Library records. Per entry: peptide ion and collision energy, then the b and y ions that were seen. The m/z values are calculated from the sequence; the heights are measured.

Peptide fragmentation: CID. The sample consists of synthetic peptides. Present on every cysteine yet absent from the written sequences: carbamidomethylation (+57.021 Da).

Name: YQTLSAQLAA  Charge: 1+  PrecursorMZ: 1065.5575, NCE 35
506.261 1 b4
560.304 7 y6
664.330 4 b6
673.388 6 y7
774.436 25 y8
792.389 18 b7
905.473 73 b8
976.510 100 b9

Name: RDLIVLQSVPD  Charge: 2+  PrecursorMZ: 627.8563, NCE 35
231.098 39 y2
330.166 1 y3
463.277 2 b8²⁺
498.303 3 b4
512.811 14 b9²⁺
545.257 2 y5
561.338 15 b10²⁺
597.372 7 b5
658.341 3 y6
710.456 3 b6
838.515 3 b7
925.547 1 b8
1024.615 100 b9

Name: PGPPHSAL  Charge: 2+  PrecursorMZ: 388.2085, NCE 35
132.102 12 y1
155.081 23 b2
203.139 8 y2
243.627 34 b5²⁺
252.134 8 b3
287.143 56 b6²⁺
290.171 16 y3
311.171 40 y6²⁺
322.661 100 b7²⁺
339.682 5 y7²⁺
349.187 18 b4
427.230 19 y4
486.246 61 b5
524.283 10 y5
573.278 5 b6
621.336 58 y6
644.315 13 b7
678.357 27 y7

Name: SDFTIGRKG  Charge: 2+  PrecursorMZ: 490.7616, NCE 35
203.066 3 b2
204.134 3 y2
265.674 2 y5²⁺
316.198 9 y6²⁺
350.135 5 b3
360.235 4 y3
389.198 2 b7²⁺
389.732 100 y7²⁺
417.257 39 y4
447.246 10 y8²⁺
451.182 22 b4
453.246 19 b8²⁺
530.341 30 y5
564.266 4 b5
621.288 1 b6
631.389 28 y6
777.389 5 b7
778.457 10 y7

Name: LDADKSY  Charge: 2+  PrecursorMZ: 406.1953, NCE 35
182.081 8 y1
229.118 53 b2
269.113 4 y2
300.155 5 b3
315.658 3 b6²⁺
397.208 40 y3
415.182 2 b4
512.235 11 y4
543.277 6 b5
583.272 100 y5
630.309 6 b6
698.299 24 y6

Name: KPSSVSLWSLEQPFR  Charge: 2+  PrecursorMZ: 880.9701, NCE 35
313.187 2 b3
322.187 1 y2
400.219 2 b4
419.240 27 y3
438.732 2 y7²⁺
499.287 14 b5
531.772 3 y8²⁺
543.303 2 b10²⁺
547.299 48 y4
586.320 8 b6
588.314 1 y9²⁺
607.824 2 b11²⁺
671.854 3 b12²⁺
676.341 24 y5
681.364 7 y11²⁺
699.404 26 b7
720.380 1 b13²⁺
768.396 2 y13²⁺
789.425 21 y6
793.914 2 b14²⁺
816.923 34 y14²⁺
876.457 17 y7
885.483 9 b8
972.515 10 b9
1062.537 100 y8
1085.599 13 b10
1175.621 36 y9
1214.642 40 b11
1262.653 96 y10
1342.700 25 b12
1361.721 15 y11
1439.753 1 b13
1448.753 27 y12
1535.785 35 y13
1586.821 8 b14
1632.838 21 y14

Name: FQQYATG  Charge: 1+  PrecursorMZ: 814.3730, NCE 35
276.134 7 b2
404.193 18 b3
539.246 22 y5
567.256 29 b4
638.293 100 b5
739.341 92 b6

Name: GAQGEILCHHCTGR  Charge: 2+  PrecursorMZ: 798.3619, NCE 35
232.140 1 y2
257.124 1 b3
314.146 2 b4
333.188 10 y3
443.188 7 b5
464.187 4 y7²⁺
483.727 1 b9²⁺
493.219 49 y4
520.729 5 y8²⁺
556.273 9 b6
577.271 22 y9²⁺
630.278 91 y5
632.271 4 b11²⁺
641.793 10 y10²⁺
669.357 12 b7
670.303 45 y11²⁺
682.795 2 b12²⁺
711.306 2 b13²⁺
734.333 13 y12²⁺
767.337 77 y6
769.851 6 y13²⁺
829.387 6 b8
927.367 100 y7
966.446 50 b9
1040.451 92 y8
1103.505 41 b10
1153.535 37 y9
1263.536 11 b11
1282.578 5 y10
1339.599 17 y11
1364.583 3 b12
1421.605 4 b13

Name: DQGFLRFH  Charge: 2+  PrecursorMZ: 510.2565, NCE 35
156.077 19 y1
244.093 24 b2
286.669 2 y4²⁺
301.114 19 b3
303.145 10 y2
360.203 3 y5²⁺
388.714 26 y6²⁺
432.722 5 b7²⁺
448.183 13 b4
452.743 81 y7²⁺
459.246 32 y3
561.267 6 b5
572.330 56 y4
717.368 18 b6
719.399 21 y5
776.420 100 y6
864.436 47 b7